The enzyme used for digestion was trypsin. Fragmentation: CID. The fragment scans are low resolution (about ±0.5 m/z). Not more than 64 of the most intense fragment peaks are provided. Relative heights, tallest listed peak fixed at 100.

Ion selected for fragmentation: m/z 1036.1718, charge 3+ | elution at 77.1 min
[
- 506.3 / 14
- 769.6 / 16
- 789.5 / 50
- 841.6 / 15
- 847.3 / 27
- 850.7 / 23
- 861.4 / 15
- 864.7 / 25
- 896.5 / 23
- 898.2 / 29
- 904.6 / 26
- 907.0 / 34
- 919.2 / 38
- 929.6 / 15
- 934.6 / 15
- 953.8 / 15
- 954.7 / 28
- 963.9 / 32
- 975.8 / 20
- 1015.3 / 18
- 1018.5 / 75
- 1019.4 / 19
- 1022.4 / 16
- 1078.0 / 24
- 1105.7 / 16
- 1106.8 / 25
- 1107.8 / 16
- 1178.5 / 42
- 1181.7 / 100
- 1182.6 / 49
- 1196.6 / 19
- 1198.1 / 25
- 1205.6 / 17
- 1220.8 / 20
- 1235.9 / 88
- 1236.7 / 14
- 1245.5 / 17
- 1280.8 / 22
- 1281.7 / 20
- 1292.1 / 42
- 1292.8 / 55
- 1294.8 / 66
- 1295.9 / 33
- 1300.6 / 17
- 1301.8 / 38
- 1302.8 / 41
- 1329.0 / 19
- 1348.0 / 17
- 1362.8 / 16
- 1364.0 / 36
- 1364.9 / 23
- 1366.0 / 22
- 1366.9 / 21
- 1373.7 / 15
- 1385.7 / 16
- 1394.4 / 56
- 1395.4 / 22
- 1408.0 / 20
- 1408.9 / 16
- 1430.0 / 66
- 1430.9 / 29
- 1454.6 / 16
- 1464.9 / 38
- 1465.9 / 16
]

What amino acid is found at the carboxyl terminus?
K (lysine).

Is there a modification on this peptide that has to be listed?
Yes, record oxidation on M5.

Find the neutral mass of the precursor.
Evaluating 3 × (m/z − 1.00728) gives 3105.494 Da.

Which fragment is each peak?
506.3  b5-18
789.5  y7
841.6  b16-18^2
850.7  b16^2
861.4  y15^2
898.2  b17-18^2
904.6  y8
907.0  b17^2
919.2  y16^2
954.7  b18-18^2
963.9  b18^2
975.8  y17^2
1018.5  y9
1019.4  y9 M+1
1078.0  y19^2
1178.5  y21^2
1181.7  y10
1182.6  y10 M+1
1235.9  y22^2
1280.8  b23^2
1292.1  y23^2
1294.8  y11
1295.9  y11 M+1
1364.0  b25-18^2
1385.7  b13
1394.4  y25^2
1408.0  y12
1408.9  y12 M+1
1430.0  y26^2

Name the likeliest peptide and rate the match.
#1 TFAGM[Oxidation]LDSNGFIDKGEIIYNDLELADTK - 0.99